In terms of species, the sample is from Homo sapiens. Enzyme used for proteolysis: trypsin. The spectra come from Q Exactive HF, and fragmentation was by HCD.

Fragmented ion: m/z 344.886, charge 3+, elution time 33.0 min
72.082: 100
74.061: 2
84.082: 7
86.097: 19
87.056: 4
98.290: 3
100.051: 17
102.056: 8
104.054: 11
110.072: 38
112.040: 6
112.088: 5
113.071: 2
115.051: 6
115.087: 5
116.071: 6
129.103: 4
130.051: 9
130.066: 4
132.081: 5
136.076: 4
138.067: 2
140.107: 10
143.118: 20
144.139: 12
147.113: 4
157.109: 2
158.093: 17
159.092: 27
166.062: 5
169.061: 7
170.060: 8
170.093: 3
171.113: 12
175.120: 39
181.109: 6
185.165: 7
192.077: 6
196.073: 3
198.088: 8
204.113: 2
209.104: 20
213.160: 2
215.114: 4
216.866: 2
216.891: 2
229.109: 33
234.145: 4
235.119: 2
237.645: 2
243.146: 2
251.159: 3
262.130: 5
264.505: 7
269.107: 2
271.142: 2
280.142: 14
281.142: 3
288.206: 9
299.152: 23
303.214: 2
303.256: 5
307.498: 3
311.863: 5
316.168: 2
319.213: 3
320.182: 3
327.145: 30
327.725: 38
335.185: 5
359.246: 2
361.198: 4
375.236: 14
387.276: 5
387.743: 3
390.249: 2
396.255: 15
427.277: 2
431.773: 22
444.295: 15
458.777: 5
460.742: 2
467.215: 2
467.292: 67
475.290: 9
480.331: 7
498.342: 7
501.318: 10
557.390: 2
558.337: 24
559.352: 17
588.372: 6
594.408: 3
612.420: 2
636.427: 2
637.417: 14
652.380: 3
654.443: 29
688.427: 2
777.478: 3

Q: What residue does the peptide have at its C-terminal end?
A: Arginine [R].

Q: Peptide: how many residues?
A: It contains 9 residues.

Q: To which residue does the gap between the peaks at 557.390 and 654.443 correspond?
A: The gap comes to 97.053. The residue that fits is proline (P), residue mass 97.053.

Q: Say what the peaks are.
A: y1 (175.120) | y4 (557.390) | y5 (654.443) | y5²⁺ (327.725) | y6²⁺ (396.255) | y6³⁺ (264.505) | y7²⁺ (431.773) | y8²⁺ (467.292) | y8³⁺ (311.863) | b2 (171.113) | y1-H2O (157.109) | y1-NH3 (158.093) | y3-NH3 (427.277) | y5-NH3 (637.417) | y5-NH3²⁺ (319.213) | y6-NH3²⁺ (387.743) | y8-NH3²⁺ (458.777) | b4-H2O (361.198) | a2 (143.118) | internal AH-CO (181.109) | internal AH (209.104) | internal HP (235.119) | internal AAH (280.142) | internal PILR (480.331) | immonium V (72.082) | immonium L/I (86.097) | immonium H (110.072) | immonium R-NH3 (112.088)

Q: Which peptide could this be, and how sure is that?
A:
  VAAHPILRR | high, 99%